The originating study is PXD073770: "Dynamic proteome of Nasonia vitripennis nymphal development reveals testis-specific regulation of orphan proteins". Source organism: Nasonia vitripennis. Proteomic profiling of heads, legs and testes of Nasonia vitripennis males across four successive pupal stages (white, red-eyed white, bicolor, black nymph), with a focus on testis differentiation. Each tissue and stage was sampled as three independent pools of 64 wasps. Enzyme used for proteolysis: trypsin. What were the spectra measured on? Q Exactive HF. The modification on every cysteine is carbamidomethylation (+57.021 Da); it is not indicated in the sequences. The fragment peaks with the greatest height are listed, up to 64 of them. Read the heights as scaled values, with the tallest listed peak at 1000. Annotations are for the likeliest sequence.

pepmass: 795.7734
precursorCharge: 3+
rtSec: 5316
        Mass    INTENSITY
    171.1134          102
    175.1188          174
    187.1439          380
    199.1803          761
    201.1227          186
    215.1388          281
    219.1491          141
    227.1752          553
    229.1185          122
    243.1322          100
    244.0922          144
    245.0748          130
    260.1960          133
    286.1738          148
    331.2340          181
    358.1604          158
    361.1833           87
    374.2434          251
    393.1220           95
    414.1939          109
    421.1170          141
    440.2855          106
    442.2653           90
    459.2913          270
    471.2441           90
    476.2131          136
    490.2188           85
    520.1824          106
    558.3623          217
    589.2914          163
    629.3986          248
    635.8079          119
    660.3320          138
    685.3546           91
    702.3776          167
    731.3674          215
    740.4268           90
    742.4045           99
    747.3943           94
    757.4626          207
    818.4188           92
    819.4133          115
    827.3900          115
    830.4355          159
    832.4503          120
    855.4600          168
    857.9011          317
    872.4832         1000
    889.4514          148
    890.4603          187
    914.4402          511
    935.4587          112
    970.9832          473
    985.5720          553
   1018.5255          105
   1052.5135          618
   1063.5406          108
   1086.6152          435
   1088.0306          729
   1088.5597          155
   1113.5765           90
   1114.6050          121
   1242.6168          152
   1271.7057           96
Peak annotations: int. IG at 171.1134, int. TL-CO at 187.1439, a2 at 199.1803, int. DI-CO at 201.1227, int. TL at 215.1388, b2 at 227.1752, int. DI at 229.1185, int. LE at 243.1322, int. EN at 244.0922, y2 at 260.1960, int. ATL at 286.1738, y3 at 331.2340, b3 at 374.2434, y4-NH3 at 442.2653, y4 at 459.2913, int. FVND at 476.2131, y5 at 558.3623, y6 at 629.3986, b6-NH3 at 685.3546, b6 at 702.3776, y7-NH3 at 740.4268, y7 at 757.4626, b8-NH3 at 855.4600, b8 at 872.4832, b9 at 985.5720, y10 at 1086.6152, b10 at 1114.6050, y12 at 1271.7057
Possible identities:
- LLFVNDIGLENATLDQAVQALK - firm, 99%
Mods: none | Calculated mass: 2384.2951 Da | Intensity explained: 52% | Cleavages seen: 13 of 21 | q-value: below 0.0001 | Observed mass: 2384.298 Da | Order taken from the database: V4-D6, I7-G8, N11-A12, T13-D15, L21-K22
Looks chimeric with: SAAEMVLADDNFSSIVAAVEEGR (3+), giving y1 at 175.1188, y3 at 361.1833, y5 at 589.2914, y6 at 660.3320, y7 at 731.3674, y8 at 830.4355